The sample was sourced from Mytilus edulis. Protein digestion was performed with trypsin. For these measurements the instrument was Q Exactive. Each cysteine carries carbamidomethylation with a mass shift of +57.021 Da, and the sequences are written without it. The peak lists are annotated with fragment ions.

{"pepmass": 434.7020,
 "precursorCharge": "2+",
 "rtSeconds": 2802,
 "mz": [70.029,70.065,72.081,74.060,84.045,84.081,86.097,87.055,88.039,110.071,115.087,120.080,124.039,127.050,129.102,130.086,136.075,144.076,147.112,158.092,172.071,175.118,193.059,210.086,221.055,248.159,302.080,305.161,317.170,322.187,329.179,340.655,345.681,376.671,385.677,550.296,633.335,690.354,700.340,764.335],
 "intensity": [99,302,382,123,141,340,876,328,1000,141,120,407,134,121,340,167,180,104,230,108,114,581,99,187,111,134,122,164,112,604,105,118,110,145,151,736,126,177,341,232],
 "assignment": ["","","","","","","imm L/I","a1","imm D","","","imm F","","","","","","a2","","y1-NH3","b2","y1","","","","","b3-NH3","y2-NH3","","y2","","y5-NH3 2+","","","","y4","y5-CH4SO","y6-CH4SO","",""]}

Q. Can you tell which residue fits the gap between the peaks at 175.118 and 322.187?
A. The gap equals 147.069 and corresponds to phenylalanine (F), which has a residue mass of 147.068.

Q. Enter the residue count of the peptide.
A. Residues: 7.

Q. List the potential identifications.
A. NGM[+15.9949]DIFR
ID confidence: 0.98